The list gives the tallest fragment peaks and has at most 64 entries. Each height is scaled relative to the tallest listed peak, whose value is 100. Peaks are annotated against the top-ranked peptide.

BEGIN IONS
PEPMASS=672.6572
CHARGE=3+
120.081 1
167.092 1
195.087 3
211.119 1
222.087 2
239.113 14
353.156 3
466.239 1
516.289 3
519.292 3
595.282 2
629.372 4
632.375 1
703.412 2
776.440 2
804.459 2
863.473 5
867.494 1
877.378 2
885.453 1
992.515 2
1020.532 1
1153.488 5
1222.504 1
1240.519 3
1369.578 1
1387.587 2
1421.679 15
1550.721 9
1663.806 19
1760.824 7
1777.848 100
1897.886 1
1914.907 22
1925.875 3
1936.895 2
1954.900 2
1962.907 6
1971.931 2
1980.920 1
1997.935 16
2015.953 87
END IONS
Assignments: no ion series assigned
Peptide call: not identified
Neutral mass: 2014.950 Da

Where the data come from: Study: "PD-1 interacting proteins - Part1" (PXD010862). The specimen is from Mus musculus. The sample: material: CD4+ effector T cells; extract: Strep-Tactin affinity purification of PD-1 complexes. The protease used was trypsin. Acquisition was done on Orbitrap Fusion Lumos. Charge deconvolution was applied to those fragments whose charge was readable.